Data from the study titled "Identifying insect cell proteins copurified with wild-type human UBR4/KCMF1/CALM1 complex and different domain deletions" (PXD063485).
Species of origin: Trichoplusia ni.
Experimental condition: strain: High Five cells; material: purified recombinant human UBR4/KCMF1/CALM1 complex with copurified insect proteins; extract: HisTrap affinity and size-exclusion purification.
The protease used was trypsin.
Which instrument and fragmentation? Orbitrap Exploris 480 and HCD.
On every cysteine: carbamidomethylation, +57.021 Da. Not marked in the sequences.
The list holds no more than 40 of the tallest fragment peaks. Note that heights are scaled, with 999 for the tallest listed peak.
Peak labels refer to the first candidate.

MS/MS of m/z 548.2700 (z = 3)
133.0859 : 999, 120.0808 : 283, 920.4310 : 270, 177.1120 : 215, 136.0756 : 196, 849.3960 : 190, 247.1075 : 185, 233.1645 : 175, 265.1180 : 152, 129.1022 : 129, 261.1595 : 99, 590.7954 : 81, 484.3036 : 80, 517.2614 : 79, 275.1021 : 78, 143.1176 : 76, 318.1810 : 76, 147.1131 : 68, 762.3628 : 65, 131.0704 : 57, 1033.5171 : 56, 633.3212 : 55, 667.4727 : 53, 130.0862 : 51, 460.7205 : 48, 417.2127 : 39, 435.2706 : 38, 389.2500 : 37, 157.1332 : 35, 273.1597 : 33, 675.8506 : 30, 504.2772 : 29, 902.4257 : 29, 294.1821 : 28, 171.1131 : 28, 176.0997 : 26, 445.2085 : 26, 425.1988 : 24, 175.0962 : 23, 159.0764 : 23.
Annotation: 147.11 y1+ | 389.25 y3+ | 504.28 y4+ | 633.32 y5+ | 762.36 y6+ | 849.40 y7+ | 425.20 y7++ | 920.43 y8+ | 460.72 y8++ | 1033.52 y9+ | 517.26 y9++ | 590.80 y10++ | 675.85 y12++ | 129.10 y1-H2O+ | 130.09 y1-NH3+ | 902.43 y8-H2O+ | 275.10 b2-H2O+ | 445.21 b4-H2O+ | 265.12 a2+ | 143.12 int. GL-CO | 159.08 int. AS | 171.11 int. GL | 233.16 int. LF-CO | 261.16 int. LF | 318.18 int. GLF | 120.08 imm(F) | 136.08 imm(Y)
Proposed peptides:
1) EYGLFLASEEDNKK, probability 99%
Mods: none
Calculated mass: 1641.7886 Da
Precursor error: -0.3 ppm
Intensity explained: 58%
Bonds covered: 10 of 13
Protein: Talin-1 isoform X1 (LOC113499982, A0A7E5W6Y1)
Protein positions: 48-61
Protein's organism: Trichoplusia ni
Precursor neutral mass: 1641.788 Da